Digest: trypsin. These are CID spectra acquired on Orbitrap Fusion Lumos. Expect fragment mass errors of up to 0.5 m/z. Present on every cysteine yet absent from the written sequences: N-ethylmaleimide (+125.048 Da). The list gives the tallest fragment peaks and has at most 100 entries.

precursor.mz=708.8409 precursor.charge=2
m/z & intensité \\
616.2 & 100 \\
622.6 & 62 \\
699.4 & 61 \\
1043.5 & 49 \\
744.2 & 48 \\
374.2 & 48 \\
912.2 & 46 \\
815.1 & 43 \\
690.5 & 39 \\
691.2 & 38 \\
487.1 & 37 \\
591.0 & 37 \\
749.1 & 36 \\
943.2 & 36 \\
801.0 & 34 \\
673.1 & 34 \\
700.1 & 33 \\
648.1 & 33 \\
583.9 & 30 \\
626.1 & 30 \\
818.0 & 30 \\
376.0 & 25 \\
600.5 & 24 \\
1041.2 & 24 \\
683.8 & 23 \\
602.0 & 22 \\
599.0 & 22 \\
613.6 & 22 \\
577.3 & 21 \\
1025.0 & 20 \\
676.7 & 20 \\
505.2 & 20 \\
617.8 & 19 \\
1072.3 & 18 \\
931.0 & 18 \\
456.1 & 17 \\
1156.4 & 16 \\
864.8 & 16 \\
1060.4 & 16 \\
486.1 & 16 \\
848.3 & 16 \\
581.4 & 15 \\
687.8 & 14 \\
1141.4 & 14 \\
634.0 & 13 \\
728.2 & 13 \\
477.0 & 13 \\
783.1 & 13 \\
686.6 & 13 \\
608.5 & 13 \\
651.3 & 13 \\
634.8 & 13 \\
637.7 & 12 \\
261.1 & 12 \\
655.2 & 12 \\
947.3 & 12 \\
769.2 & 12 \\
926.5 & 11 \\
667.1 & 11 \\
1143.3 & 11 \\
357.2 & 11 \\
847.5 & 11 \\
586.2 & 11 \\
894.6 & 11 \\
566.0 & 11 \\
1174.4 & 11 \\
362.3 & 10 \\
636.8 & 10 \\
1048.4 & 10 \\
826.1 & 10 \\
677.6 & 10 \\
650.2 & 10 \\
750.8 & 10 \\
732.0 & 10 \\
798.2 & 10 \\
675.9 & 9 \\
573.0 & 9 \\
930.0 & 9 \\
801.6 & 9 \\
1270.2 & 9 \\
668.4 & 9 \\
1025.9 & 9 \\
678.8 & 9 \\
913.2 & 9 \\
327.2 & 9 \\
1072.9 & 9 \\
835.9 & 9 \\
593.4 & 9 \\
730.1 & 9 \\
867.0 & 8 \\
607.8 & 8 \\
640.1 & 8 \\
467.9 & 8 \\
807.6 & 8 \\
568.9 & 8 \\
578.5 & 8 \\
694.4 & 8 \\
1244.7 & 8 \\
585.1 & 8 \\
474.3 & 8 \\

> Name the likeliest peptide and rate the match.
TATAEQAQEIHAF
Estimated probability: 99%

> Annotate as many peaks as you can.
y3	374.2
b5-H2O	456.1
b5	474.3
y4	487.1
b6	602.0
y5	616.2
y11^2+	622.6
b12^2+	626.1
b7-H2O	655.2
b7	673.1
parent-H2O^2+	699.4
y6	744.2
b8-H2O	783.1
b8	801.0
y7	815.1
b9-H2O	912.2
y8	943.2
b10	1043.5
y9	1072.3
y10	1143.3

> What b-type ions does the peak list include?
b5, b6, b7, b8, b10 and b12.

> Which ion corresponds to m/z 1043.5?
The m/z 1043.5 peak is b10, meaning the first 10 residues (TATAEQAQEI), charge 1+.

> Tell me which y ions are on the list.
y3, y4, y5, y6, y7, y8, y9, y10 and y11.

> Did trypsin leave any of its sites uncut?
Count: 0.